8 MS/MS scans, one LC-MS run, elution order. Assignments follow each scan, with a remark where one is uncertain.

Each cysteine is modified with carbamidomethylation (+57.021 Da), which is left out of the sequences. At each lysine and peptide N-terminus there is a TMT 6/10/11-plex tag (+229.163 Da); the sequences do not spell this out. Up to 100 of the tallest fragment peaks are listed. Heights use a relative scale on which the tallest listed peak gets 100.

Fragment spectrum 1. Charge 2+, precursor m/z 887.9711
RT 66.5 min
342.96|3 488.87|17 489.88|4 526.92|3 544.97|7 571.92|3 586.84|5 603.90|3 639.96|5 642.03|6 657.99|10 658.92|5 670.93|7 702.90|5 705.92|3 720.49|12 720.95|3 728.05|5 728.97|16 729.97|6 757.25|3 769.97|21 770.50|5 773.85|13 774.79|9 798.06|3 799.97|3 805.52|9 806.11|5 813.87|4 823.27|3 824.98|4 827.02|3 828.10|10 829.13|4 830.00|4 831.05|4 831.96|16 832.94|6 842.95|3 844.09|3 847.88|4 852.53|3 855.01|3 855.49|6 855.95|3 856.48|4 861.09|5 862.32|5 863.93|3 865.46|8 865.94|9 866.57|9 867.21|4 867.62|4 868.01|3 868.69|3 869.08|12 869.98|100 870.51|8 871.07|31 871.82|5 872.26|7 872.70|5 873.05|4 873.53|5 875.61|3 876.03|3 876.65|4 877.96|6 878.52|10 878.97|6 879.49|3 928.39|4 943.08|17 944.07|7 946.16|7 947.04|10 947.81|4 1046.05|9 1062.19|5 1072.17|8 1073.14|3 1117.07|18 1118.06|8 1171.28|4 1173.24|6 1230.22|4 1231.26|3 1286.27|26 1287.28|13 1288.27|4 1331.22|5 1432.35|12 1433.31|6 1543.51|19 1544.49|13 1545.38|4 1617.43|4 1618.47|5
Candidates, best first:
1. LTTIAVDQ(+0.98)VDAADGR - confident, 98%
Monoisotopic mass: 1773.9311 Da
Share of listed intensity explained: 41%
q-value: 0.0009
Precursor neutral mass: 1773.928 Da
Order not shown by the fragments: A11-D13, G14-R15
Matched peaks: b1+ 342.96 | y5+ 488.87 | y5+ isotope 489.88 | b3-H2O+ 526.92 | b3+ 544.97 | y6-NH3+ 586.84 | y6+ 603.90 | b4-H2O+ 639.96 | b4+ 657.99 | b4+ isotope 658.92 | y7+ 702.90 | b5+ 728.97 | b5+ isotope 729.97 | b6+ 828.10 | b6+ isotope 829.13 | y8+ 831.96 | y8+ isotope 832.94 | p-H2O++ 878.52 | b7+ 943.08 | b7+ isotope 944.07 | y9+ 947.04 | y10+ 1046.05 | b8+ 1072.17 | b8+ isotope 1073.14 | y11+ 1117.07 | y11+ isotope 1118.06 | b9+ 1171.28 | y12+ 1230.22 | y12+ isotope 1231.26 | b10+ 1286.27 | b10+ isotope 1287.28 | y13+ 1331.22 | y14+ 1432.35 | y14+ isotope 1433.31 | b13+ 1543.51 | b13+ isotope 1544.49

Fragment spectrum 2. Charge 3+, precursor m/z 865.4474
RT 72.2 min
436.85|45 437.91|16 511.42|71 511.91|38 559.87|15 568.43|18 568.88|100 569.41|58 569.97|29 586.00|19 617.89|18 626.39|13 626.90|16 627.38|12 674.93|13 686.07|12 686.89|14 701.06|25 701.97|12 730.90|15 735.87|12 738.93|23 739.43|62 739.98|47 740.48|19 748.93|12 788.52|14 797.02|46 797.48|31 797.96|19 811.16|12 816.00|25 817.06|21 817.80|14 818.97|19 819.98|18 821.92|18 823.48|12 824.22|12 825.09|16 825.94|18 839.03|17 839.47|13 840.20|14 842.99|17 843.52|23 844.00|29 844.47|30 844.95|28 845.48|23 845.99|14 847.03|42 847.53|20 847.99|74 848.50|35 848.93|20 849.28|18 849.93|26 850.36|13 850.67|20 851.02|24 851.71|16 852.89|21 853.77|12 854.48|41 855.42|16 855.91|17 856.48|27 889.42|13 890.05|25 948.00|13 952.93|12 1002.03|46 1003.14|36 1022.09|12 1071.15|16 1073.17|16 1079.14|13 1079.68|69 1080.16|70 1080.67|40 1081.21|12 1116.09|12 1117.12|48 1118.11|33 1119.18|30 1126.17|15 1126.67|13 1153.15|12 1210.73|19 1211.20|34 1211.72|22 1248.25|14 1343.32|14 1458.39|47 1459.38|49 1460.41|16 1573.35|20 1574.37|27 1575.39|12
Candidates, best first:
1. DTLQEAN(+0.98)DILN(+0.98)NLKDFDR - likely, 70%
2. DTLQEAN(+0.98)DILNN(+0.98)LKDFDR - unlikely, 20%
The doubt is over which residue is modified.
Precursor neutral mass: 2593.320 Da
Matched peaks (first sequence): y3+ 436.85 | y3+ isotope 437.91 | b4+ 686.89 | y10++ 739.43 | y11++ 797.02 | b5+ 816.00 | y12++ 854.48 | y13++ 890.05 | b7+ 1002.03 | b7+ isotope 1003.14 | y6+ or b14++ 1022.09 | b15++ 1079.68 | b8+ 1117.12 | b8+ isotope 1118.11 | b16++ 1153.15 | b10+ 1343.32 | b11+ 1458.39 | b11+ isotope 1459.38

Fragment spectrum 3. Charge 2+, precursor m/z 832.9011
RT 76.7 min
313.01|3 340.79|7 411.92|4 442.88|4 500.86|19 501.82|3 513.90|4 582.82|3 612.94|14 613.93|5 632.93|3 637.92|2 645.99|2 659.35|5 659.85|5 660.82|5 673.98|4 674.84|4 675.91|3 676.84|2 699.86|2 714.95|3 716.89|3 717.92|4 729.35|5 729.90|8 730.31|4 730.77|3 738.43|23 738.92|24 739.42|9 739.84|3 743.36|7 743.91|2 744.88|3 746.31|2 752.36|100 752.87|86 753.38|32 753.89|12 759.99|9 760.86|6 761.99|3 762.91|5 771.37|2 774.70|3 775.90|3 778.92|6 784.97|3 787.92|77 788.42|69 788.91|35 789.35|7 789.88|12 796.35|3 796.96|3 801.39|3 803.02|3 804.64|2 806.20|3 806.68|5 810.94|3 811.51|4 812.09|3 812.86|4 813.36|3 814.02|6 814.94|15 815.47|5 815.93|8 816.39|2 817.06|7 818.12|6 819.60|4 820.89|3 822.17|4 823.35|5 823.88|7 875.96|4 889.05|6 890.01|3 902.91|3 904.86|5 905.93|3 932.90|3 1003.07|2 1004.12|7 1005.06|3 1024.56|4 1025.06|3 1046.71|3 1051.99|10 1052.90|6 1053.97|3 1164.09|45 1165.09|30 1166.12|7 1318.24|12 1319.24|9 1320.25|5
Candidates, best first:
1. AAAAVFEDCPGWAA - likely, 80%
2. none of these - unlikely, 20%
Precursor neutral mass: 1663.788 Da
Matched peaks: b3+ 442.88 | y5+ 500.86 | y5+ isotope 501.82 | b4+ 513.90 | b5+ 612.94 | b5+ isotope 613.93 | b6+ 759.99 | y7+ 775.90 | b7+ 889.05 | b7+ isotope 890.01 | b8+ 1004.12 | b8+ isotope 1005.06 | y9+ 1051.99 | y9+ isotope 1052.90 | b9+ 1164.09 | b9+ isotope 1165.09 | b11+ 1318.24 | b11+ isotope 1319.24

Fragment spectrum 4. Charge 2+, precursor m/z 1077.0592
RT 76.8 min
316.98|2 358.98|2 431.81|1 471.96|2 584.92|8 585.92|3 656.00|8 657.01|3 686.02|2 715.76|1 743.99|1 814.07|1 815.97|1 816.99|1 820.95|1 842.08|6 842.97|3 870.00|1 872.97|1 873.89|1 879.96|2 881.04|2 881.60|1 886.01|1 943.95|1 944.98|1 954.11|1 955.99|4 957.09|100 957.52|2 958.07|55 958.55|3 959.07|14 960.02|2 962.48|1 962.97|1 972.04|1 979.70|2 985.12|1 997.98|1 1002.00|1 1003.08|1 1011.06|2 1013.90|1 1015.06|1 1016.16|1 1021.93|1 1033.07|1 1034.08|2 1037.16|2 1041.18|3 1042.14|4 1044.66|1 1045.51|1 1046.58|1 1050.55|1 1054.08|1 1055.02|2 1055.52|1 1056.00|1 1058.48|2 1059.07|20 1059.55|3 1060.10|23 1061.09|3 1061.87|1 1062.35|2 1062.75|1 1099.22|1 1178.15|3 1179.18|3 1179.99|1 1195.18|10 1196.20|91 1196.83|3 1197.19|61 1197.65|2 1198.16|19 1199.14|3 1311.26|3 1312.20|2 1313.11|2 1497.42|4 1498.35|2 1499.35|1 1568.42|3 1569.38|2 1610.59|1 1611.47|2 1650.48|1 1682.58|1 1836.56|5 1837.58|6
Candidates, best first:
1. ELLAWDPPQ(+0.98)ELQADAAR - possible, 45%
2. ELLAWDPPQELQ(+0.98)ADAAR - unlikely, 15%
3. none of these - possible, 40%
The doubt is over which residue is modified.
Precursor neutral mass: 2152.104 Da
Matched peaks (first sequence): b3+ 584.92 | b3+ isotope 585.92 | b4+ 656.00 | b4+ isotope 657.01 | b5+ 842.08 | b5+ isotope 842.97 | b6+ 957.09 | y11-H2O+ 1178.15 | y11+ 1196.20 | y12+ 1311.26 | y12+ isotope 1312.20 | y13+ 1497.42 | y13+ isotope 1498.35 | y14+ 1568.42 | y14+ isotope 1569.38 | b14+ 1836.56 | b14+ isotope 1837.58

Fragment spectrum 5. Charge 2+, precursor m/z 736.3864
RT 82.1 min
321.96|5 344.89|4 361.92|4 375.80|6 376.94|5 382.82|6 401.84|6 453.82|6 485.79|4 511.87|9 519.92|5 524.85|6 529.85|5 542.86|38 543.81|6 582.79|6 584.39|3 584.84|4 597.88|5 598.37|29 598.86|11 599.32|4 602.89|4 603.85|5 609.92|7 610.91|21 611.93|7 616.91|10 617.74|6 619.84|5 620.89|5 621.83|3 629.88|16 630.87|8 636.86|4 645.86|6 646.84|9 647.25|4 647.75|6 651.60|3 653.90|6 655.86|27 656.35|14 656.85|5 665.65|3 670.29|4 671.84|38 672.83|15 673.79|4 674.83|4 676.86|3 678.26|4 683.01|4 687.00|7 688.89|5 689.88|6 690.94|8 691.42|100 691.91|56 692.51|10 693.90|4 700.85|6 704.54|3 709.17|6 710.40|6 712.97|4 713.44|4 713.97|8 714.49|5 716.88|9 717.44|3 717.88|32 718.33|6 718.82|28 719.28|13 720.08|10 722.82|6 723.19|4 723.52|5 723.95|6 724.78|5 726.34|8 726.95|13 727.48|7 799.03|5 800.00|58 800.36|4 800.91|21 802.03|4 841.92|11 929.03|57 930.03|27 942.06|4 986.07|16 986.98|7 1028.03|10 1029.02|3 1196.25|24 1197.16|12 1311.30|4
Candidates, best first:
1. DVWGIEGPIDAA - confident, 99%
Monoisotopic mass: 1470.7557 Da
Share of listed intensity explained: 34%
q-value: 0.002
Precursor neutral mass: 1470.758 Da
Specificity: one end was not made by the enzyme
Order not shown by the fragments: P8-I9
Matched peaks: b1+ 344.89 | y5+ 485.79 | y6-H2O+ 524.85 | y6+ 542.86 | y6+ isotope 543.81 | b3+ 629.88 | b3+ isotope 630.87 | y7-H2O+ 653.90 | y7+ 671.84 | y7+ isotope 672.83 | b4+ 687.00 | p-H2O++ 726.95 | b5+ 800.00 | b6+ 929.03 | b6+ isotope 930.03 | b7+ 986.07 | b7+ isotope 986.98 | y10+ 1028.03 | y10+ isotope 1029.02 | b9+ 1196.25 | b9+ isotope 1197.16 | b10+ 1311.30

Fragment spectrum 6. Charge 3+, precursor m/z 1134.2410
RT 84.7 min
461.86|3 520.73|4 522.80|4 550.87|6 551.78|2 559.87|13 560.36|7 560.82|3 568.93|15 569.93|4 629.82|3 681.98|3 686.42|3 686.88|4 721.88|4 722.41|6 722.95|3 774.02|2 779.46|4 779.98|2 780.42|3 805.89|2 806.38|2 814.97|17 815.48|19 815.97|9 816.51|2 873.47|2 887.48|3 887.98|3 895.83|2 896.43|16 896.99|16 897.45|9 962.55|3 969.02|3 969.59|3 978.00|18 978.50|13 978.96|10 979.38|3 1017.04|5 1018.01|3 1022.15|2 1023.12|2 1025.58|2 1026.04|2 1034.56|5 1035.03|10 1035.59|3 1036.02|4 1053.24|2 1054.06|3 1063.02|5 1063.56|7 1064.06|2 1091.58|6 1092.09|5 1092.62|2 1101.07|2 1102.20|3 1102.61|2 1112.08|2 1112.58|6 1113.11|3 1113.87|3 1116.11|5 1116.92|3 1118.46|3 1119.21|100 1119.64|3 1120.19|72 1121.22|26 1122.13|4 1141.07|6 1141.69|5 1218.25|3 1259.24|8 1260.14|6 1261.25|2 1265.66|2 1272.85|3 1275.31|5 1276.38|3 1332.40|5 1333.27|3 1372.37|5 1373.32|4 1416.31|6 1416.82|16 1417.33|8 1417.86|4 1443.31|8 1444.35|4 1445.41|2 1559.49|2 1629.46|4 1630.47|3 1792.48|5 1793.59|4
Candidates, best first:
1. SVEQDNDLELADAYYLGGVPPDQLPPSLR - probable, 90%
Monoisotopic mass: 3399.7037 Da
Share of listed intensity explained: 42%
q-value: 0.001
Precursor neutral mass: 3399.701 Da
Specificity: one end was not made by the enzyme
Order not shown by the fragments: S1-D7, L8-E9, D12-A13, P21-Q23, P25-R29
Matched peaks: y10++ 559.87 | y5+ 568.93 | y5+ isotope 569.93 | y6+ 681.98 | b13++ 814.97 | b14++ 896.43 | b15++ 978.00 | b7+ 1017.04 | b7+ isotope 1018.01 | y9+ 1022.15 | b16++ 1035.03 | y10+ 1119.21 | y11+ 1218.25 | b9+ 1259.24 | b9+ isotope 1260.14 | y12+ 1275.31 | y12+ isotope 1276.38 | y13+ 1332.40 | y13+ isotope 1333.27 | b10+ 1372.37 | b10+ isotope 1373.32 | b24++ 1416.82 | b11+ 1443.31 | b11+ isotope 1444.35 | b13+ 1629.46 | b13+ isotope 1630.47 | b14+ 1792.48 | b14+ isotope 1793.59

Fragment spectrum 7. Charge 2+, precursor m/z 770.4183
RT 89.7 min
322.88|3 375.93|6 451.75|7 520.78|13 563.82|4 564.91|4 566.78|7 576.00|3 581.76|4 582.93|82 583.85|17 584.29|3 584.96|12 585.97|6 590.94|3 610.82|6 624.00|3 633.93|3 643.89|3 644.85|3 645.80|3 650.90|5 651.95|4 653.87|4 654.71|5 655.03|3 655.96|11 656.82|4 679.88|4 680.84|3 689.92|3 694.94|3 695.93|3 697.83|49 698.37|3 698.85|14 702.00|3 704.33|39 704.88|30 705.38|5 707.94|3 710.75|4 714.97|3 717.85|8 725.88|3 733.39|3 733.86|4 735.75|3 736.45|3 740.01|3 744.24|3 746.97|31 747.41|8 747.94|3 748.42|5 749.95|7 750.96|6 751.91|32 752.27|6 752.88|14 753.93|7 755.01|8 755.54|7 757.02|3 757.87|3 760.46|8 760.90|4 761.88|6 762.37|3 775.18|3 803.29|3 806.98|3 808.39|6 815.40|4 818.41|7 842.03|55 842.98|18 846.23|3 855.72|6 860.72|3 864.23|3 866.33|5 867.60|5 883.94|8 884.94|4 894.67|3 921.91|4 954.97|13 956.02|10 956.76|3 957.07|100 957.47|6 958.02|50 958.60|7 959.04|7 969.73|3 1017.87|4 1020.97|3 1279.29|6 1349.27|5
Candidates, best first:
1. ELLAWDPPQEL - likely, 80%
2. none of these - unlikely, 20%
Precursor neutral mass: 1538.822 Da
Matched peaks: y5+ 582.93 | y5+ isotope 583.85 | b4+ 655.96 | b4+ isotope 656.82 | y6-H2O+ 679.88 | b5+ 842.03 | b5+ isotope 842.98 | y7+ 883.94 | y7+ isotope 884.94 | y8+ 954.97 | y8+ isotope 956.02 | b6+ 957.07 | b9+ 1279.29

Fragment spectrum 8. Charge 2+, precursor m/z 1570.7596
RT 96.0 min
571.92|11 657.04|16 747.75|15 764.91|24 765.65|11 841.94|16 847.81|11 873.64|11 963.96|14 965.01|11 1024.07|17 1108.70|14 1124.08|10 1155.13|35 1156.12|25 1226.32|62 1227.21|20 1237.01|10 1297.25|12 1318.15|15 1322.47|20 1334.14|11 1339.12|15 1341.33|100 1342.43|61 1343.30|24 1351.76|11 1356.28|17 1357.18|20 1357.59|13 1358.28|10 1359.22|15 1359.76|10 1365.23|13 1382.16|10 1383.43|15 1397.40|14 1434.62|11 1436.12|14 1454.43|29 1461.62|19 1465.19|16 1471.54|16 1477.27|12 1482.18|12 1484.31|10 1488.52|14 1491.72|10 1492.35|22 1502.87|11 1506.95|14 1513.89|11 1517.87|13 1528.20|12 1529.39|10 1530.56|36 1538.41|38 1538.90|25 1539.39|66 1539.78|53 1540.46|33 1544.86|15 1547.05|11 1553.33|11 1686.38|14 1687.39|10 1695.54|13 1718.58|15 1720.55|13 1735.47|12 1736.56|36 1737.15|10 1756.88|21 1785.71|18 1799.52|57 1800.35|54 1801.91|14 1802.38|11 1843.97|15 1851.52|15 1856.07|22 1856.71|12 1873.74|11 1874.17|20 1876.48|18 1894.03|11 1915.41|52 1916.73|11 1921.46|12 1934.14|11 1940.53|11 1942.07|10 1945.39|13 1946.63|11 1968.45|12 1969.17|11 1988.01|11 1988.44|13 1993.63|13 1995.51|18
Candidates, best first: not identified
Precursor neutral mass: 3139.505 Da

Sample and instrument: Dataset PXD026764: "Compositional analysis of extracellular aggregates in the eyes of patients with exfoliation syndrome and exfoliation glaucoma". The sample originates from Homo sapiens. Sample conditions: material: lens capsule; fraction: 17% acetonitrile elution step. The proteins had been digested by trypsin. Spectra were acquired by CID fragmentation; the instrument was Orbitrap Fusion. Expect fragment mass errors of up to 0.5 m/z.